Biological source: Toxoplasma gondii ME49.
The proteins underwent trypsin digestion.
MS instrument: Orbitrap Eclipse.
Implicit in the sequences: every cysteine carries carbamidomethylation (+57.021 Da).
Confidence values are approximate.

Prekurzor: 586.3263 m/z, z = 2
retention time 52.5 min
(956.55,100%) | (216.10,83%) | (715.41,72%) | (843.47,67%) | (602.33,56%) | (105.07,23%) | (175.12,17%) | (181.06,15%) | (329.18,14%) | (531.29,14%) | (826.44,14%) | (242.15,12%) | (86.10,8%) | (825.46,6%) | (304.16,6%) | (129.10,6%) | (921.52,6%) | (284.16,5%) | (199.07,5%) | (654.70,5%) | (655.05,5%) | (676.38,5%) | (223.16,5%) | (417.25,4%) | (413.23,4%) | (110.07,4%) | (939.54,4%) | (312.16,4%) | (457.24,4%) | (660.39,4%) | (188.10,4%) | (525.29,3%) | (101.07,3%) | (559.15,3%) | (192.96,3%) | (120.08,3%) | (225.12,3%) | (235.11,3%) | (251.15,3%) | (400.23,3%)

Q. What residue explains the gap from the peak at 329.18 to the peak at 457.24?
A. Spacing 128.06 -> glutamine (Q), residue mass 128.06.

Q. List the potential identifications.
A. SQLQLANLER (confidence 99%)

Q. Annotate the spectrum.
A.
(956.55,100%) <y8> | (216.10,83%) <b2> | (715.41,72%) <y6> | (843.47,67%) <y7> | (602.33,56%) <y5> | (105.07,23%) <unassigned> | (175.12,17%) <y1> | (181.06,15%) <unassigned> | (329.18,14%) <b3> | (531.29,14%) <y4> | (826.44,14%) <y7-17> | (242.15,12%) <int(QL)> | (86.10,8%) <immonium L/I> | (825.46,6%) <y7-18> | (304.16,6%) <y2> | (129.10,6%) <unassigned> | (921.52,6%) <unassigned> | (284.16,5%) <unassigned> | (199.07,5%) <b2-17> | (654.70,5%) <unassigned> | (655.05,5%) <unassigned> | (676.38,5%) <unassigned> | (223.16,5%) <unassigned> | (417.25,4%) <y3> | (413.23,4%) <y7-18^2> | (110.07,4%) <unassigned> | (939.54,4%) <unassigned> | (312.16,4%) <b3-17> | (457.24,4%) <b4> | (660.39,4%) <unassigned> | (188.10,4%) <a2> | (525.29,3%) <unassigned> | (101.07,3%) <immonium Q> | (559.15,3%) <unassigned> | (192.96,3%) <unassigned> | (120.08,3%) <unassigned> | (225.12,3%) <unassigned> | (235.11,3%) <unassigned> | (251.15,3%) <unassigned> | (400.23,3%) <unassigned>

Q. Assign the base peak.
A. m/z 956.55 is y8: the last 8 residues (LQLANLER), charge 1+.

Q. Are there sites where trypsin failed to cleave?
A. It has none.

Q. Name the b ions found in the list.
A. b2, b3 and b4.

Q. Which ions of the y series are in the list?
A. y1, y2, y3, y4, y5, y6, y7 and y8.